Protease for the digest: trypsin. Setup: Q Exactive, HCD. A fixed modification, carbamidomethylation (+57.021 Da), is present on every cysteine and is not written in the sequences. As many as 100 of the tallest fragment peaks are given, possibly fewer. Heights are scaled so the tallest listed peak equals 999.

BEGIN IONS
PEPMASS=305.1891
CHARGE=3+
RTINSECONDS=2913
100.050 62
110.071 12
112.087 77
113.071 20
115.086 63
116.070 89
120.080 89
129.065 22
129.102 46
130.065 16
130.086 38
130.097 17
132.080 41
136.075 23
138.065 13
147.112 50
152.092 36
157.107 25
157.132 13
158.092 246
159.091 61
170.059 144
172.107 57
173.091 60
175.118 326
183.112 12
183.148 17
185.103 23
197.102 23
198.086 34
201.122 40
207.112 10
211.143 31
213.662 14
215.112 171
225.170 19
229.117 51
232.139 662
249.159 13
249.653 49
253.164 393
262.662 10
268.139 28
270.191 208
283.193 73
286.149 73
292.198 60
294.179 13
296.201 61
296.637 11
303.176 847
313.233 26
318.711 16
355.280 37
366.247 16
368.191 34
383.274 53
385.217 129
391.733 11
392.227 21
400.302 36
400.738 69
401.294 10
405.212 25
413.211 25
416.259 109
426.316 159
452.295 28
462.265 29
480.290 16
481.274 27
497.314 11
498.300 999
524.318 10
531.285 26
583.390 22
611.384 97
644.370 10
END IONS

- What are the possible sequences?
  LRVELQR (0.99)

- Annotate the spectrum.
  b4	498.300
y2	303.176
b2-17	253.164
y1	175.118
y1-17	158.092
b2	270.191
int(RVE)	385.217
y3	416.259
b5	611.384
R-17 immonium	112.087
y2-17	286.149
y6^2+	400.738
int(VE)	229.117
b4^2+	249.653
int(VE-28)	201.122
y2^2+	152.092
b4-17	481.274
y1-18	157.107
a5	583.390
y6-17^2+	392.227
b4-18	480.290
y6-18^2+	391.733
y5	644.370

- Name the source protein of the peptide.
  Leucine zipper putative tumor suppressor 2 (LZTS2, Q9BRK4, Homo sapiens), residues 578 to 584 (shared; other genes: 1).

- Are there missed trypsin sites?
  1, C-terminal to R2.

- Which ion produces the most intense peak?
  m/z 498.300 is b4: the first 4 residues (LRVE), charge 1+.